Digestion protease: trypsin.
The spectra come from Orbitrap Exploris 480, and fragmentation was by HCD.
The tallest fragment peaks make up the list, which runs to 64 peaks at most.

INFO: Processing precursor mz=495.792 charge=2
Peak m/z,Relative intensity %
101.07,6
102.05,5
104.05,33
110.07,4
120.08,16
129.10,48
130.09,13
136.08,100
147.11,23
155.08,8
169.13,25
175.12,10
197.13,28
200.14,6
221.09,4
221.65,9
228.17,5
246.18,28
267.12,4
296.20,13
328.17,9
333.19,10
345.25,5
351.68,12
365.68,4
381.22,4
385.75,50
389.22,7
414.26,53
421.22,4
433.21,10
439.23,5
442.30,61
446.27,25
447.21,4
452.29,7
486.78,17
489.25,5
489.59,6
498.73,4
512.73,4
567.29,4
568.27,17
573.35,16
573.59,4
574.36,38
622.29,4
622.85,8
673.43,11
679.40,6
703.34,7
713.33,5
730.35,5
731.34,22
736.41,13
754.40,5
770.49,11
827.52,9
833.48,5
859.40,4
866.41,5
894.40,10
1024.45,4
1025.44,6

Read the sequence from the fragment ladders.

Precursor m/z 495.792, charge 2+, neutral mass 989.569 Da.

y fragments, read from the C-terminus, starting with one water and one proton (19.018):
y1 175.12: +156.10 = R
y3 333.19: +158.07 = possibly A + S, or G + T
y4 446.27: +113.08 = L/I
y5 574.36: +128.09 = K
y6 673.43: +99.07 = V
y7 770.49: +97.06 = P
y8 827.52: +57.03 = G
MH+ - last y ion: 163.06 = Y

These singly charged ions give only part of the sequence: YGPVKL(158.07 Da)R. L = Leu or Ile.

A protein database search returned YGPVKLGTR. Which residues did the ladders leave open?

158.07: GT, 158.069 by calculation
Whole peptide: calculated 989.566 Da, measured 989.569.

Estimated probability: 0.99
Annotation: y1 (175.12) | y3 (333.19) | y4 (446.27) | y5 (574.36) | y6 (673.43) | y7 (770.49) | y7^2 (385.75) | y8 (827.52) | y8^2 (414.26) | b2 (221.09) | p-18^2 (486.78) | Imm-Y (136.08)